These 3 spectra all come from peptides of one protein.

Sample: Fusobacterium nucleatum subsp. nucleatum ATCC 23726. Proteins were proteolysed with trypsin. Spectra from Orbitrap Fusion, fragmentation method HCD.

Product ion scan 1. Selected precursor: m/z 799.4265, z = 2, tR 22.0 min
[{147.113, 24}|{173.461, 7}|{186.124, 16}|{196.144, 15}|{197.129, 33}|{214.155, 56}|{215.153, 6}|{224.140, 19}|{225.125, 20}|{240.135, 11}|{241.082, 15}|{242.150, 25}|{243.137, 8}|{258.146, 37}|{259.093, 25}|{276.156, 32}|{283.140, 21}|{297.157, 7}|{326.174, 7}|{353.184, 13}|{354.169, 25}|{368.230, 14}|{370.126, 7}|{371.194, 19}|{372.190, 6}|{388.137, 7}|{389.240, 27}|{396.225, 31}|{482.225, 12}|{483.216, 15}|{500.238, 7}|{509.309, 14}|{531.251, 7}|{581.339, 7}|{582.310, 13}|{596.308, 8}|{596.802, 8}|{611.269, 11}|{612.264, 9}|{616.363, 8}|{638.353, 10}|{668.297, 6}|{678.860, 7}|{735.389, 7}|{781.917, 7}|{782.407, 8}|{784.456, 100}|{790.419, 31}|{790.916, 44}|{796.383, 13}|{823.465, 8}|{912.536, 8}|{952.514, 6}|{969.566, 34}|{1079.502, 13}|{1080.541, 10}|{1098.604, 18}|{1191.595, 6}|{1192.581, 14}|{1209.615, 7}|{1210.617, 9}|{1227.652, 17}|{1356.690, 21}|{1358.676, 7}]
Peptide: QLEEEGKPANIIEK, probability 0.99
Interpreted peaks:
[{147.113, 24} = y1|{173.461, 7} = n/a|{186.124, 16} = int(GK)|{196.144, 15} = n/a|{197.129, 33} = n/a|{214.155, 56} = a2|{215.153, 6} = n/a|{224.140, 19} = b2-H2O|{225.125, 20} = b2-NH3|{240.135, 11} = n/a|{241.082, 15} = int(EE-H2O)|{242.150, 25} = b2|{243.137, 8} = n/a|{258.146, 37} = y2-H2O|{259.093, 25} = int(EE)|{276.156, 32} = y2|{283.140, 21} = int(PAN)|{297.157, 7} = n/a|{326.174, 7} = n/a|{353.184, 13} = b3-H2O|{354.169, 25} = b3-NH3|{368.230, 14} = n/a|{370.126, 7} = int(EEE-H2O)|{371.194, 19} = b3|{372.190, 6} = n/a|{388.137, 7} = int(EEE)|{389.240, 27} = y3|{396.225, 31} = int(PANI)|{482.225, 12} = b4-H2O|{483.216, 15} = b4-NH3|{500.238, 7} = b4|{509.309, 14} = int(PANII)|{531.251, 7} = n/a|{581.339, 7} = n/a|{582.310, 13} = n/a|{596.308, 8} = b11-H2O²⁺|{596.802, 8} = b11-NH3²⁺|{611.269, 11} = b5-H2O|{612.264, 9} = n/a|{616.363, 8} = y5|{638.353, 10} = int(PANIIE)|{668.297, 6} = b6-H2O|{678.860, 7} = y12²⁺|{735.389, 7} = y13²⁺|{781.917, 7} = n/a|{782.407, 8} = n/a|{784.456, 100} = y7|{790.419, 31} = precursor-H2O²⁺|{790.916, 44} = precursor-NH3²⁺|{796.383, 13} = b7-H2O|{823.465, 8} = n/a|{912.536, 8} = y8|{952.514, 6} = n/a|{969.566, 34} = y9|{1079.502, 13} = b10-NH3|{1080.541, 10} = n/a|{1098.604, 18} = y10|{1191.595, 6} = b11-H2O|{1192.581, 14} = b11-NH3|{1209.615, 7} = b11|{1210.617, 9} = y11-NH3|{1227.652, 17} = y11|{1356.690, 21} = y12|{1358.676, 7} = n/a]

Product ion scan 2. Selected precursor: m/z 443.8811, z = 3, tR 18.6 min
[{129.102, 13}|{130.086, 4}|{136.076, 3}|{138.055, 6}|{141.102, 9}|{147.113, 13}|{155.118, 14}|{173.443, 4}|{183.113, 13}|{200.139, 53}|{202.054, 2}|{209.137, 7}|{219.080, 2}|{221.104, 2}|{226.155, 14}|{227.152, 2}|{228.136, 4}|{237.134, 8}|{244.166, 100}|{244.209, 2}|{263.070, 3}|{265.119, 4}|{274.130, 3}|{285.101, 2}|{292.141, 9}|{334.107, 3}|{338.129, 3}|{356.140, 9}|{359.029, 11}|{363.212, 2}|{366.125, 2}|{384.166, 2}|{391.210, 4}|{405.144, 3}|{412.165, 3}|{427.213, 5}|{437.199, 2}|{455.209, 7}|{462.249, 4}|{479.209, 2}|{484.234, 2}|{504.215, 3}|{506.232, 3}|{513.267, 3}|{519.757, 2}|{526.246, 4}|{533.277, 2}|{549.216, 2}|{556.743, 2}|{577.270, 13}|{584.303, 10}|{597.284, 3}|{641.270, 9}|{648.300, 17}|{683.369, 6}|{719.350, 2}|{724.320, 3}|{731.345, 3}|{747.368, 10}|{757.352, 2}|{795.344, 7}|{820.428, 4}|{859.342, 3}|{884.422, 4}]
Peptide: NIAM(ox)HVAAM(ox)DPK, probability 0.99
Interpreted peaks:
[{129.102, 13} = y1-H2O|{130.086, 4} = y1-NH3|{136.076, 3} = n/a|{138.055, 6} = n/a|{141.102, 9} = n/a|{147.113, 13} = y1|{155.118, 14} = n/a|{173.443, 4} = n/a|{183.113, 13} = n/a|{200.139, 53} = a2|{202.054, 2} = n/a|{209.137, 7} = n/a|{219.080, 2} = int(AM(ox))|{221.104, 2} = n/a|{226.155, 14} = y2-H2O|{227.152, 2} = n/a|{228.136, 4} = b2|{237.134, 8} = int(HV)|{244.166, 100} = y2|{244.209, 2} = n/a|{263.070, 3} = int(M(ox)D)|{265.119, 4} = n/a|{274.130, 3} = n/a|{285.101, 2} = int(M(ox)H)|{292.141, 9} = b5²⁺|{334.107, 3} = int(AM(ox)D)|{338.129, 3} = n/a|{356.140, 9} = int(AM(ox)H)|{359.029, 11} = n/a|{363.212, 2} = n/a|{366.125, 2} = n/a|{384.166, 2} = n/a|{391.210, 4} = n/a|{405.144, 3} = int(AAM(ox)D)|{412.165, 3} = n/a|{427.213, 5} = n/a|{437.199, 2} = n/a|{455.209, 7} = int(AM(ox)HV)|{462.249, 4} = n/a|{479.209, 2} = n/a|{484.234, 2} = n/a|{504.215, 3} = n/a|{506.232, 3} = y4|{513.267, 3} = y5-CH4SO|{519.757, 2} = n/a|{526.246, 4} = n/a|{533.277, 2} = n/a|{549.216, 2} = n/a|{556.743, 2} = n/a|{577.270, 13} = y5|{584.303, 10} = y6-CH4SO|{597.284, 3} = n/a|{641.270, 9} = n/a|{648.300, 17} = y6|{683.369, 6} = y7-CH4SO|{719.350, 2} = n/a|{724.320, 3} = n/a|{731.345, 3} = n/a|{747.368, 10} = y7|{757.352, 2} = n/a|{795.344, 7} = n/a|{820.428, 4} = y8-CH4SO|{859.342, 3} = n/a|{884.422, 4} = y8]

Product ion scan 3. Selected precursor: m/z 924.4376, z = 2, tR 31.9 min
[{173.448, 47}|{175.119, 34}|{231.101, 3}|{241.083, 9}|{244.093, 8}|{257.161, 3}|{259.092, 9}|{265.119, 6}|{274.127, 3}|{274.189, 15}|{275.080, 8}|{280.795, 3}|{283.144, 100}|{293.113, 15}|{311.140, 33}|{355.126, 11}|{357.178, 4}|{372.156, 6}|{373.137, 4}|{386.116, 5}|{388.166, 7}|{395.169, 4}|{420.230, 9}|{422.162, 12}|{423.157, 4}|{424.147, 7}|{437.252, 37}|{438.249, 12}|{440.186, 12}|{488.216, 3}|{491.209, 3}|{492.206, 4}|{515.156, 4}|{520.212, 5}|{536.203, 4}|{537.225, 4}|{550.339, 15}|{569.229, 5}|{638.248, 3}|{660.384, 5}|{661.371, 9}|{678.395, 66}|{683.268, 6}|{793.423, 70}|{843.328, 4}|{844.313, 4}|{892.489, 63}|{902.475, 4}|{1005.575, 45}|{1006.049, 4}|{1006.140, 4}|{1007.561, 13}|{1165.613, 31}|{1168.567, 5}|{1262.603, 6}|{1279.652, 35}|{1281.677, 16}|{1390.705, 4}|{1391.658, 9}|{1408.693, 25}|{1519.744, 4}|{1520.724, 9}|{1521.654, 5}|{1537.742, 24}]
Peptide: FYEENC(cam)LVDQIYVR, probability 0.99
Interpreted peaks:
[{173.448, 47} = n/a|{175.119, 34} = y1|{231.101, 3} = n/a|{241.083, 9} = int(EE-H2O)|{244.093, 8} = int(EN)|{257.161, 3} = y2-NH3|{259.092, 9} = int(EE)|{265.119, 6} = int(YE-CO)|{274.127, 3} = n/a|{274.189, 15} = y2|{275.080, 8} = int(NC(cam))|{280.795, 3} = n/a|{283.144, 100} = a2|{293.113, 15} = int(YE)|{311.140, 33} = b2|{355.126, 11} = int(EEN-H2O)|{357.178, 4} = int(DQI)|{372.156, 6} = n/a|{373.137, 4} = int(EEN)|{386.116, 5} = n/a|{388.166, 7} = int(NC(cam)L)|{395.169, 4} = n/a|{420.230, 9} = y3-NH3|{422.162, 12} = n/a|{423.157, 4} = n/a|{424.147, 7} = n/a|{437.252, 37} = y3|{438.249, 12} = n/a|{440.186, 12} = b3|{488.216, 3} = int(C(cam)LVD)|{491.209, 3} = n/a|{492.206, 4} = n/a|{515.156, 4} = n/a|{520.212, 5} = n/a|{536.203, 4} = int(YEEN)|{537.225, 4} = n/a|{550.339, 15} = y4|{569.229, 5} = b4|{638.248, 3} = n/a|{660.384, 5} = n/a|{661.371, 9} = y5-NH3|{678.395, 66} = y5|{683.268, 6} = b5|{793.423, 70} = y6|{843.328, 4} = n/a|{844.313, 4} = n/a|{892.489, 63} = y7|{902.475, 4} = n/a|{1005.575, 45} = y8|{1006.049, 4} = n/a|{1006.140, 4} = n/a|{1007.561, 13} = n/a|{1165.613, 31} = y9|{1168.567, 5} = n/a|{1262.603, 6} = n/a|{1279.652, 35} = y10|{1281.677, 16} = n/a|{1390.705, 4} = n/a|{1391.658, 9} = y11-NH3|{1408.693, 25} = y11|{1519.744, 4} = y12-H2O|{1520.724, 9} = y12-NH3|{1521.654, 5} = n/a|{1537.742, 24} = y12]

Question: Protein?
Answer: Elongation factor Ts (tsf, Q8R600).

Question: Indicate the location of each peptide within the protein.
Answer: NIAMHVAAMDPK (184-195), QLEEEGKPANIIEK (217-230), FYEENCLVDQIYVR (239-252).

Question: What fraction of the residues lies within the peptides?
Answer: Covered: 40 of 297 residues = 13%.